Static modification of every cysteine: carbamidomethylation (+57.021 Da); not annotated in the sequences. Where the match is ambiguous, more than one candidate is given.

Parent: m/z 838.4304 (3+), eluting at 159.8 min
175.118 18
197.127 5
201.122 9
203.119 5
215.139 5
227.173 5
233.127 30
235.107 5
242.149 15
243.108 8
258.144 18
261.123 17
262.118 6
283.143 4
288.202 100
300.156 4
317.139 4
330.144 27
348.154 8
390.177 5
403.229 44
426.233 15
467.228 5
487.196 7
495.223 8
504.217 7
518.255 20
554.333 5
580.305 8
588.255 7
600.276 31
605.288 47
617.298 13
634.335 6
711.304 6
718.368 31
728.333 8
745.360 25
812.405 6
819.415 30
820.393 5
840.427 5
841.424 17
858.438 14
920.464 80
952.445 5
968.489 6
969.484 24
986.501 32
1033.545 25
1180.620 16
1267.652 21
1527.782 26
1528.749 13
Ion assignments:
m/z 175.118: y1
m/z 288.202: y2
m/z 403.229: y3
m/z 518.255: y4
m/z 605.288: y5
m/z 718.368: y6
m/z 819.415: y7
m/z 920.464: y8
m/z 1033.545: y9
m/z 1180.620: y10
m/z 1267.652: y11
m/z 634.335: y11^2
m/z 1527.782: y13
m/z 243.108: b2
m/z 390.177: b3
m/z 504.217: b4
m/z 617.298: b5
m/z 745.360: b6
m/z 858.438: b7
m/z 986.501: b8
m/z 588.255: y5-NH3
m/z 487.196: b4-NH3
m/z 600.276: b5-NH3
m/z 728.333: b6-NH3
m/z 840.427: b7-H2O
m/z 841.424: b7-NH3
m/z 968.489: b8-H2O
m/z 969.484: b8-NH3
m/z 197.127: int(IT-H2O)
m/z 201.122: int(LS)
m/z 215.139: int(IT)
m/z 233.127: int(PY-CO)
m/z 235.107: int(SF)
m/z 242.149: int(LQ)
m/z 261.123: int(PY)
m/z 262.118: int(NF)
m/z 330.144: int(PYS-H2O)
m/z 348.154: int(PYS)
m/z 495.223: int(PYSF)
Matches:
* QNFNLQLQPYSFITTLSN[Deamidated]DLR - high, 99%
PTMs: deamidation on N18
Theoretical neutral mass: 2512.2598 Da
Precursor error: +3.8 ppm
Cleavages seen: 18 of 20

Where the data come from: Enzyme used for proteolysis: trypsin. Data acquired on Q Exactive Plus.